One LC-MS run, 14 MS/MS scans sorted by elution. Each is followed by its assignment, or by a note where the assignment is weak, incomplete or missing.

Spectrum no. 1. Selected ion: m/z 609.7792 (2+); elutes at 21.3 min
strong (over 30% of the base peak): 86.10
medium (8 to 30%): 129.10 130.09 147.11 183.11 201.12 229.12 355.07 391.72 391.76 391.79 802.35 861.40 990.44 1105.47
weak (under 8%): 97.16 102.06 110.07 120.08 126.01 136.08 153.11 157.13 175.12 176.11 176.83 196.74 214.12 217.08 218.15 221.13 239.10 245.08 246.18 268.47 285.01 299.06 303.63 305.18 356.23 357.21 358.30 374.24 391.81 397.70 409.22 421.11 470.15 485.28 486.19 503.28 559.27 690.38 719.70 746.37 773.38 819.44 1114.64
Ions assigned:
- y1 +K, 147.11
- y2 +V, 246.18
- y3 +Q, 374.24
- y4 +Q[Deamidated], 503.28
- y6 +NE, 746.37
- y7 +D, 861.40
- y8 +E, 990.44
- y9 +D, 1105.47
- b2 +ID, 229.12
- y1-18, 129.10
- y1-17, 130.09
- y3-18, 356.23
- y3-17, 357.21
- y4-18, 485.28
- a2, 201.12
- int. DE-28, 217.08
- int. DE, 245.08
- immonium L/I, 86.10
- immonium E, 102.06
Candidate sequences:
1. IDEDNEQ[Deamidated]QVK: 0.80
2. IDEDN[Deamidated]EQQVK: 0.15
The fragments leave the site open.

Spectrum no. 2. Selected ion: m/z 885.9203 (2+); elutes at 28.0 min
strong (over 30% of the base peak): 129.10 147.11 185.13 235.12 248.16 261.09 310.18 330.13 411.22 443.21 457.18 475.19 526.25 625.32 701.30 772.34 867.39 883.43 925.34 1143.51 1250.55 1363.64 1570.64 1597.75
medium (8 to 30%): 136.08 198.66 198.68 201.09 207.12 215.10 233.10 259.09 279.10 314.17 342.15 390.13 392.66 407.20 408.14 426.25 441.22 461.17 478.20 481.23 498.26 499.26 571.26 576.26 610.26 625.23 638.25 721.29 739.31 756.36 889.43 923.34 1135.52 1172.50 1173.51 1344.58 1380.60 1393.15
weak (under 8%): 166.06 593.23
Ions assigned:
- y1 +K, 147.11
- y4 +HAA, 426.25
- y10, 1135.52
- y11 +D, 1250.55
- y12 +I, 1363.64
- y14 +PH, 1597.75
- b4, 407.20
- b12, 1344.58
- y1-18, 129.10
- immonium Y, 136.08
Candidate sequences:
1. TAPHIDC[Carbamidomethyl]YETGVHAAK selected as M+1: 0.90
Theoretical neutral mass: 1768.8203 Da | Bonds covered: 6 of 15

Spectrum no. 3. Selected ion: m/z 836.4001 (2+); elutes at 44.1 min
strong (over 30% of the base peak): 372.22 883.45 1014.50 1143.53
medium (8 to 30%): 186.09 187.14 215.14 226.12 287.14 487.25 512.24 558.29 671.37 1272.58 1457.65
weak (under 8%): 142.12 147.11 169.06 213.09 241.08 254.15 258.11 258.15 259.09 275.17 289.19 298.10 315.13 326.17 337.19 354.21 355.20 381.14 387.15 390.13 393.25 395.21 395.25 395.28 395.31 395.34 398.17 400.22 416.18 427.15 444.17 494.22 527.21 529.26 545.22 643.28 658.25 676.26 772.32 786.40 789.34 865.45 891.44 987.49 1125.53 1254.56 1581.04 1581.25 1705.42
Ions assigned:
- y1 +K, 147.11
- y2 +Q, 275.17
- y3 +P, 372.22
- y4 +D, 487.25
- y5 +A, 558.29
- y6 +I, 671.37
- y7 +D, 786.40
- y8 +P, 883.45
- y9 +M, 1014.50
- y10 +E, 1143.53
- y11 +E, 1272.58
- y13 +GQ, 1457.65
- b2 +IT, 215.14
- b4 +GQ, 400.22
- b5 +E, 529.26
- b7 +EM, 789.34
- y2-17, 258.15
- y3-18, 354.21
- y3-17, 355.20
- y8-18, 865.45
- y10-18, 1125.53
- y11-18, 1254.56
- b3-18, 254.15
- b5-17, 512.24
- b7-17, 772.32
- a2, 187.14
- int. GQ, 186.09
- int. PD, 213.09
- int. PQ, 226.12
- int. EE-18, 241.08
- int. QE, 258.11
- int. EE, 259.09
- int. TGQ, 287.14
- int. GQE, 315.13
- int. PDI, 326.17
- int. QEE, 387.15
- int. EEM, 390.13
- int. TGQE, 416.18
- int. GQEE, 444.17
Candidate sequences:
1. ITGQEEMPDIADPQK: 0.99
Theoretical neutral mass: 1670.7822 Da | Bonds covered: 12 of 14

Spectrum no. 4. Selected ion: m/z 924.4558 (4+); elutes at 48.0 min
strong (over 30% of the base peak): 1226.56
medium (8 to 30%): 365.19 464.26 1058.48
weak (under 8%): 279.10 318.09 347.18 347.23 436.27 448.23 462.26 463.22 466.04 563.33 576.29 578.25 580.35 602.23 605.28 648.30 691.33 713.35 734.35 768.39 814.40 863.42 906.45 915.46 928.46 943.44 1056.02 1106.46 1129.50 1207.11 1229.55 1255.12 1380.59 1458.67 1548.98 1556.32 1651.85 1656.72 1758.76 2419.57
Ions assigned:
- y3 +C[Carbamidomethyl]IR, 448.23
- y4 +Q, 576.29
- y5 +H, 713.35
- y6 +T, 814.40
- y7 +E, 943.44
- y8 +D, 1058.48
- y9 +A, 1129.50
- y10 +P, 1226.56
- y14, 1656.72
- y23^2, 1255.12
- b3 +NIH, 365.19
- b4 +V, 464.26
- b5 +V, 563.33
- b8 +SYD, 928.46
- b15, 1651.85
- y7-18^2, 463.22
- y10-17^2, 605.28
- b3-18, 347.18
- a4, 436.27
- int. YD, 279.10
- int. SDD, 318.09
- int. PGIQAI, 580.35
Candidate sequences:
1. NIHVVSYDEKPGIQAIATTSDDLPADETHQC[Carbamidomethyl]IR selected as M+1: 0.90
Theoretical neutral mass: 3692.7741 Da | Bonds covered: 15 of 32

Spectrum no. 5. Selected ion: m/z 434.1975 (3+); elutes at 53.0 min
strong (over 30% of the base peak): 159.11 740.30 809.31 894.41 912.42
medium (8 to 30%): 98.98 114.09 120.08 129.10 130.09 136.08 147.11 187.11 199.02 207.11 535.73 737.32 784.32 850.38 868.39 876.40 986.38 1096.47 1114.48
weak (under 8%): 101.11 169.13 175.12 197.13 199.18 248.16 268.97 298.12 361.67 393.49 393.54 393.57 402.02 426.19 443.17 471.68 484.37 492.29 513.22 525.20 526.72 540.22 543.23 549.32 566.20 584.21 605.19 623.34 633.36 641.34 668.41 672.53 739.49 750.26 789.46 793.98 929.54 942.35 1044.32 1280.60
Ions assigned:
- y1 +K, 147.11
- y2 +T, 248.16
- y4 +ML, 492.29
- y8, 912.42
- y10 +SD, 1114.48
- b2 +SV, 187.11
- b8, 809.31
- y1-18, 129.10
- y1-17, 130.09
- y8-18, 894.41
- y10-18, 1096.47
- a2, 159.11
- int. PV-28, 169.13
- int. PV, 197.13
- immonium K, 101.11
Candidate sequences:
1. SVSDPVADMLTK + a calcium ion in place of two protons (+37.947 Da) (site open): 0.40
2. other: 0.60

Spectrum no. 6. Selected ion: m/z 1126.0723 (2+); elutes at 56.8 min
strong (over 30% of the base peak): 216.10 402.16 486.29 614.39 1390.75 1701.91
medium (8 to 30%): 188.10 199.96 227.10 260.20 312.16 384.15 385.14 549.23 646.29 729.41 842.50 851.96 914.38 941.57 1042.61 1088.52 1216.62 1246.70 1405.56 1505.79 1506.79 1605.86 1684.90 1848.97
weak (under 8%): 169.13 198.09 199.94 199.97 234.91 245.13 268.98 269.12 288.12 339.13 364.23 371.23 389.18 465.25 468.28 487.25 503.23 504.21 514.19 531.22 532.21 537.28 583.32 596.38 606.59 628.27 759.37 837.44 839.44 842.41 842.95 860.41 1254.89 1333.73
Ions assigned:
- y2 +IK, 260.20
- y4 +PE, 486.29
- y5 +K, 614.39
- y6 +D, 729.41
- y7 +I, 842.50
- y8 +V, 941.57
- y9 +T, 1042.61
- y11 +GF, 1246.70
- y12 +S, 1333.73
- y3-18, 371.23
- y4-18, 468.28
- y5-18, 596.38
Candidate sequences:
1. NDNFPVNDSGFTVIDKPEIK selected as M+2: 0.80
2. N[Deamidated]DNFPVNDSGFTVIDKPEIK selected as M+1: 0.05
3. other: 0.15
Deamidation and a 13C precursor both add about 1 Da.

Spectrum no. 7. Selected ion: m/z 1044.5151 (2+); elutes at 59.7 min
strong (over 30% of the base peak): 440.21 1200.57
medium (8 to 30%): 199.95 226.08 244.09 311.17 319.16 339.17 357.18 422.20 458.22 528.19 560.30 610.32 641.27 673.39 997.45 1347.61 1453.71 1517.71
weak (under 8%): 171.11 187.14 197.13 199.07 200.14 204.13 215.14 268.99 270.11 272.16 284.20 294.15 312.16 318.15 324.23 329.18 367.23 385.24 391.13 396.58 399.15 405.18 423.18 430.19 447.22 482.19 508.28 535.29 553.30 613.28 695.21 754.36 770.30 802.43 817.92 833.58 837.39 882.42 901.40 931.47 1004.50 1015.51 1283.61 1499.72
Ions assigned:
- y2 +GK, 204.13
- y3 +N[Deamidated], 319.16
- y4 +Q, 447.22
- y5 +L, 560.30
- y6 +I, 673.39
- y7 +E, 802.43
- y8 +E, 931.47
- y11 +PGD, 1200.57
- y12 +M[Oxidation], 1347.61
- y14 +GI, 1517.71
- b2 +EN, 244.09
- b3 +I, 357.18
- b4 +T, 458.22
- y4-17, 430.19
- y12-64, 1283.61
- y14-64, 1453.71
- y14-18, 1499.72
- b2-18, 226.08
- b3-18, 339.17
- b4-18, 440.21
- b5-18, 553.30
- b6-18, 610.32
- a3, 329.18
- int. IG, 171.11
- int. IT-28, 187.14
- int. IT-18, 197.13
- int. IT, 215.14
- int. PGD, 270.11
- int. TIG, 272.16
- int. IGI, 284.20
- int. GIM[Oxidation], 318.15
- int. ITIG, 385.24
- int. PGDE, 399.15
- int. PGDEE, 528.19
- int. PGDEEI, 641.27
Candidate sequences:
1. ENITIGIM[Oxidation]PGDEEILQN[Deamidated]GK: 0.99
Theoretical neutral mass: 2087.0093 Da | Bonds covered: 13 of 18

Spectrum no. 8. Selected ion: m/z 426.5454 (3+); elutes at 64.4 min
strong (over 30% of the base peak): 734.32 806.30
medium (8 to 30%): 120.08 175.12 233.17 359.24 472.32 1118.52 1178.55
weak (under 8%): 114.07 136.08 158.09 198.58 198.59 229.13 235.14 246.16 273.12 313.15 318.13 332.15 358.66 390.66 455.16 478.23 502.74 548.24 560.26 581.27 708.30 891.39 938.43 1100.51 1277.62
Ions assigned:
- y1 +R, 175.12
- y2 +A, 246.16
- y3 +I, 359.24
- y4 +I, 472.32
- y5^2 +D[Cation:Ca], 313.15
- y9, 1178.55
- b6, 806.30
- y1-17, 158.09
- y2-17, 229.13
- y9-17^2, 581.27
- a2, 235.14
- precursor, 1277.62
- immonium Y, 136.08
Candidate sequences:
1. VYNIYDIIAR and a calcium ion in place of two protons (+37.947 Da), position not fixed by the fragments: 0.90

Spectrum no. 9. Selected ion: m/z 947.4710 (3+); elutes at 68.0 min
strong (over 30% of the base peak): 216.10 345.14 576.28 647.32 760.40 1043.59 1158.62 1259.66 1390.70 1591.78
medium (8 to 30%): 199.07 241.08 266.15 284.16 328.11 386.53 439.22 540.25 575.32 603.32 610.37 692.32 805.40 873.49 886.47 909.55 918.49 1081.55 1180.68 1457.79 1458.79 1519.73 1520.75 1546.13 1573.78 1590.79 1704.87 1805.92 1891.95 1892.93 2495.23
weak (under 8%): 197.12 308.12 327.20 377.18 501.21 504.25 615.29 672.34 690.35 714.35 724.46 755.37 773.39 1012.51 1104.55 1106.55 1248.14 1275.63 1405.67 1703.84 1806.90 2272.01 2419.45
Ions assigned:
- y3 +YEK, 439.22
- y4 +H, 576.28
- y5 +A, 647.32
- y6 +L, 760.40
- y7 +I, 873.49
- y9 +GI, 1043.59
- y10 +N[Deamidated], 1158.62
- y11 +T, 1259.66
- y12 +M, 1390.70
- y13 +E, 1519.73
- y14 +A, 1590.79
- y17 +STI, 1891.95
- b2 +SQ, 216.10
- b3 +E, 345.14
- b2-17, 199.07
- b3-17, 328.11
- int. PVS-18, 266.15
- int. PVS, 284.16
- int. SYG, 308.12
- int. AHYE, 501.21
- int. PVSYG, 504.25
- int. PVSYGV, 603.32
- y13 M+1, 1520.75
- y14 M+1, 1591.78
Candidate sequences:
1. SQEPVSYGVSTIAEMTN[Deamidated]GIILAHYEK selected as M+2: 0.90
Theoretical neutral mass: 2837.3793 Da | Bonds covered: 14 of 25

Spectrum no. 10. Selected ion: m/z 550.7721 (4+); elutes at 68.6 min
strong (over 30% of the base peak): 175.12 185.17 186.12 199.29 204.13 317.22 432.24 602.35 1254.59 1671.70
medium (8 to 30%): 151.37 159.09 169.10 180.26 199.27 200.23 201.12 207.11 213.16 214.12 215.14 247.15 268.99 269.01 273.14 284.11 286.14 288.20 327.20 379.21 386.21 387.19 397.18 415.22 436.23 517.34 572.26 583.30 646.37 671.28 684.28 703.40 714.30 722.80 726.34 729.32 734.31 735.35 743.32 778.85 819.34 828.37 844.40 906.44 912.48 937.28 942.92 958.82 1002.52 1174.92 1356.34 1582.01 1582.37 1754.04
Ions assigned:
- y2 +GK, 204.13
- y3 +L, 317.22
- y4 +D, 432.24
- y6 +GI, 602.35
- y7 +T, 703.40
- y15^2, 844.40
- b2 +IV, 213.16
- b3 +N, 327.20
- b10, 1254.59
- b14^2, 828.37
- y2-18, 186.12
- y4-17, 415.22
- y14-18^2, 778.85
- a2, 185.17
- int. GID, 286.14
- int. TGID, 387.19
- immonium W, 159.09
Candidate sequences:
1. IVNWLEEGFKNETGIDLGK with a calcium ion in place of two protons (+37.947 Da); the site is not settled: 0.90

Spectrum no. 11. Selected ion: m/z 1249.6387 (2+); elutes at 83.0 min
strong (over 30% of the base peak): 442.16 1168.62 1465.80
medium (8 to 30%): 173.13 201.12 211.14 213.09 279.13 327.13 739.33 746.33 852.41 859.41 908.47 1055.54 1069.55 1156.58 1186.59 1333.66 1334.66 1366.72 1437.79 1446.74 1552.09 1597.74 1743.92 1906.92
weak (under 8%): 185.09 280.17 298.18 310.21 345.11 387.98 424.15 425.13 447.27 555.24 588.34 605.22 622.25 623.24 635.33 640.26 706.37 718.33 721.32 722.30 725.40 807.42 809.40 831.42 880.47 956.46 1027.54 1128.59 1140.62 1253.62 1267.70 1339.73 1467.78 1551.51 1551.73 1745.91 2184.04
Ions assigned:
- y2 +PY, 279.13
- y5 +PLV, 588.34
- y6 +H, 725.40
- y11, 1186.59
- y12 +F, 1333.66
- y13 +L, 1446.74
- y16 +PTV, 1743.92
- b2 +SL, 201.12
- b8, 852.41
- a2, 173.13
- y12 M+1, 1334.66
Candidate sequences:
1. SLIPDNDPTVLFTTAGMHPLVPY: 0.90
Theoretical neutral mass: 2497.2563 Da | Bonds covered: 9 of 22

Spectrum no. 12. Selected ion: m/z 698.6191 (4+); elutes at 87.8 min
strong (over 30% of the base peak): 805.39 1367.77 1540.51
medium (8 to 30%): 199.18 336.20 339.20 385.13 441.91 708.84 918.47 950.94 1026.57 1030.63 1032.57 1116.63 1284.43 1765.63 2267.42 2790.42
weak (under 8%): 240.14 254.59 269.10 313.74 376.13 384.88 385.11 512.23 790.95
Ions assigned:
- y7, 805.39
- y8 +I, 918.47
- b3 +VVH, 336.20
- b9, 1026.57
- b12 +LID, 1367.77
- b14^2 +VN, 790.95
Candidate sequences:
1. VVHPITHELLIDVNEYITDEIAEK selected as M+1: 0.90
Theoretical neutral mass: 2789.4487 Da | Bonds covered: 6 of 23

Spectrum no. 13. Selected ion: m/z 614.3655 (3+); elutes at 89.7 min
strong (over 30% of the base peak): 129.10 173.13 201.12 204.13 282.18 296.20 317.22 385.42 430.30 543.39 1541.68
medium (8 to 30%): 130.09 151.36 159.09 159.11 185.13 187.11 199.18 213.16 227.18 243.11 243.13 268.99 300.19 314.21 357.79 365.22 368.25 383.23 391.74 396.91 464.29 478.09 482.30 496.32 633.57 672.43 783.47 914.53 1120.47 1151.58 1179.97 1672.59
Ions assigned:
- y2 +GK, 204.13
- y3 +L, 317.22
- y3^2, 159.11
- y4 +L, 430.30
- y5 +L, 543.39
- y6 +E, 672.43
- y8 +NQ, 914.53
- b2 +VS, 187.11
- b3 +L, 300.19
- y1-18, 129.10
- y1-17, 130.09
- y7-17, 783.47
- y7-18^2, 391.74
- b3-18, 282.18
- b5-18, 482.30
- int. SL-28, 173.13
- int. LL-28, 199.18
- int. SL, 201.12
- int. LL, 227.18
- int. NQ, 243.11
- int. IE, 243.13
- int. SLL-18, 296.20
- int. SLL, 314.21
Candidate sequences:
1. VSLLSLIEANQELLLGK selected as M+1: 0.99
Theoretical neutral mass: 1839.0717 Da | Bonds covered: 8 of 16

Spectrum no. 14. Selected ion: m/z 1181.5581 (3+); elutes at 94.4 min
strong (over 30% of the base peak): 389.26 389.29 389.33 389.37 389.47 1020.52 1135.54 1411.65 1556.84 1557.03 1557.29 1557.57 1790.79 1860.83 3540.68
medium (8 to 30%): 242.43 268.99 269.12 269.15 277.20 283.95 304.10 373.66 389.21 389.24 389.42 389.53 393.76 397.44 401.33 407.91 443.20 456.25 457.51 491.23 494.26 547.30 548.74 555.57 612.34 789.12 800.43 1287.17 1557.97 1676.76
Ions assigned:
- y5, 612.34
- y7 +TS, 800.43
- y9 +GY, 1020.52
- y10 +N[Deamidated], 1135.54
- y12 +FE, 1411.65
- y15 +DTY, 1790.79
- b5, 456.25
Candidate sequences:
1. GAVLDMTLFESGFQAIADTYFEN[Deamidated]GYTSNHITK selected as M+1: 0.60
2. other: 0.40

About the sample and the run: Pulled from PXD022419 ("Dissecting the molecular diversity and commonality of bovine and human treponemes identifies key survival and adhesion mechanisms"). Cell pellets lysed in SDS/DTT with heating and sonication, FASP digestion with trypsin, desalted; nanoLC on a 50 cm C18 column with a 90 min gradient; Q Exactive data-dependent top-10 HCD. Recorded for this sample: organism: Treponema phagedenis; material: cell pellet. Digestion enzyme: trypsin. MS/MS acquired on Q Exactive.